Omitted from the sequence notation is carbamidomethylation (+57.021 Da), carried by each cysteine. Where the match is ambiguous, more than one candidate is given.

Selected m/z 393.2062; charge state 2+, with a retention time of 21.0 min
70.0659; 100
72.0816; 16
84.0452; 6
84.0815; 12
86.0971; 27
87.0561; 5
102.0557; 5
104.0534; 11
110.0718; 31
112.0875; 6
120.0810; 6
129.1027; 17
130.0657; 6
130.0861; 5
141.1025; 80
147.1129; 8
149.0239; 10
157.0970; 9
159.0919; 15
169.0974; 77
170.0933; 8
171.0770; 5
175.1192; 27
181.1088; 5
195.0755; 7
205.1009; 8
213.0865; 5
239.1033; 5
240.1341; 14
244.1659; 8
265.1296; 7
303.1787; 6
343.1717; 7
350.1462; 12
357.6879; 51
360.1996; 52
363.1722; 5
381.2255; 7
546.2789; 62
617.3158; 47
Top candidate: APAWGGAR (confidence 99%)
PTMs: none; Theoretical neutral mass: 784.3980 Da; Explained intensity: 69%; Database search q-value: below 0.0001; From protein: Sugar transporter sugar binding protein (FRAAL0960, Q0RS39); Protein positions: 408-415; Neutral mass: 784.398 Da; Residues the ladder does not order: G6-A7
Assignments: 70.0659 (P immonium); 112.0875 (R-NH3 immonium); 141.1025 (a2); 159.0919 (W immonium); 169.0974 (b2); 175.1192 (y1); 240.1341 (b3); 265.1296 (y5-NH3(2+)); 303.1787 (y3); 343.1717 (y4-NH3); 357.6879 (y7(2+)); 360.1996 (y4); 546.2789 (y5); 617.3158 (y6)

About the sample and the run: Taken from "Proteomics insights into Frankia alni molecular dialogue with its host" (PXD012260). Taxon: Frankia alni ACN14a. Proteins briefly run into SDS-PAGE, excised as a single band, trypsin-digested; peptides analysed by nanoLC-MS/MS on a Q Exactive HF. Conditions of this sample: strain: ACN14a. The protease here was trypsin.